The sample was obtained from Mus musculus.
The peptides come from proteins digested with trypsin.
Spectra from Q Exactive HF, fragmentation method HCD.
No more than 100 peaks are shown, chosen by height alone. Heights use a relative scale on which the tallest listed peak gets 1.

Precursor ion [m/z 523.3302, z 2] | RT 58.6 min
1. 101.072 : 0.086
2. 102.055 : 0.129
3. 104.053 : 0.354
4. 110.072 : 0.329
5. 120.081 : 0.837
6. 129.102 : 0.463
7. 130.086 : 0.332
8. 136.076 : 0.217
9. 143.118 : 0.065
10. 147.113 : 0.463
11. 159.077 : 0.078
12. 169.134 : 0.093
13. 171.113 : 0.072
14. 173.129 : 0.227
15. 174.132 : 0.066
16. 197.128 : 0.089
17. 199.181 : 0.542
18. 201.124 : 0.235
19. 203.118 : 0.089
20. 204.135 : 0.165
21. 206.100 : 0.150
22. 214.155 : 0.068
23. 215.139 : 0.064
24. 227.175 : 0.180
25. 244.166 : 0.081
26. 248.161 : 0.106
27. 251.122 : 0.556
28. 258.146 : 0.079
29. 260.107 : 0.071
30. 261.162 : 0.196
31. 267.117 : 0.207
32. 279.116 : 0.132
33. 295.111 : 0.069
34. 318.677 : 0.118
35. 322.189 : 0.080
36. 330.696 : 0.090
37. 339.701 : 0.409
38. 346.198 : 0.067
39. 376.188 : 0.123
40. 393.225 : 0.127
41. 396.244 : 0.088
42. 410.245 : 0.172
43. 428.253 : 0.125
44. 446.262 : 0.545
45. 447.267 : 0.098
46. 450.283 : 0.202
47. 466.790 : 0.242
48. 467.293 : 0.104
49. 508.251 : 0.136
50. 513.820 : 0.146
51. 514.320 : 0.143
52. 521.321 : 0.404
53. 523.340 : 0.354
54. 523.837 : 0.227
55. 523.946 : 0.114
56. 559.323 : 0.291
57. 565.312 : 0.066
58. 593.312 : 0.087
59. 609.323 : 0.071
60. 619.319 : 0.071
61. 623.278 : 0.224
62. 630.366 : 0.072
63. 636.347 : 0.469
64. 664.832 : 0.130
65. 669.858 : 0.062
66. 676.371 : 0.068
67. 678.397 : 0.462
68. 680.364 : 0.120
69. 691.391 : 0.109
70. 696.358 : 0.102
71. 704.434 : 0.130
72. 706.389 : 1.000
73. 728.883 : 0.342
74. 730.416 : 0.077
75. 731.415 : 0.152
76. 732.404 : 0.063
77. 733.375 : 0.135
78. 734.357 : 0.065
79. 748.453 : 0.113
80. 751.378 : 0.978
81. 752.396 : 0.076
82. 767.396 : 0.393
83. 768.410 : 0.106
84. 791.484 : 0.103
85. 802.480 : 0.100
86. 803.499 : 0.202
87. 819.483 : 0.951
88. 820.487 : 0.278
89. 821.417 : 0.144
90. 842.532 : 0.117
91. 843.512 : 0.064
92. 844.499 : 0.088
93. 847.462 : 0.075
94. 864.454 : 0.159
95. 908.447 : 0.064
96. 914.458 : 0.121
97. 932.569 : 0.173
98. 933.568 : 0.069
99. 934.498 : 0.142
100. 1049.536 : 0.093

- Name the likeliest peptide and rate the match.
  LLAQRLFGK
How sure: probable, 95%
Also possible: nothing close

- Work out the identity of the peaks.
  819.483 (y7), 120.081 (imm. F), 199.181 (a2), 147.113 (y1), 129.102 (y1-H2O), 130.086 (y1-NH3), 820.487 (y7 M+1), 466.790 (y8++), 450.283 (b8++), 227.175 (b2), 932.569 (y8), 410.245 (y7++), 204.135 (y2), 731.415 (y6-NH3), 842.532 (b7), 748.453 (y6), 467.293 (y8++ M+1), 101.072 (imm. Q), 933.568 (y8 M+1)
Another precursor seems to contribute: ITRTSFLDDAFRK [z=3] - 215.139 (b2), 521.321 (y4), 559.323 (b5), 636.347 (y5), 706.389 (b6), 751.378 (y6), 864.454 (y7), 934.498 (b8)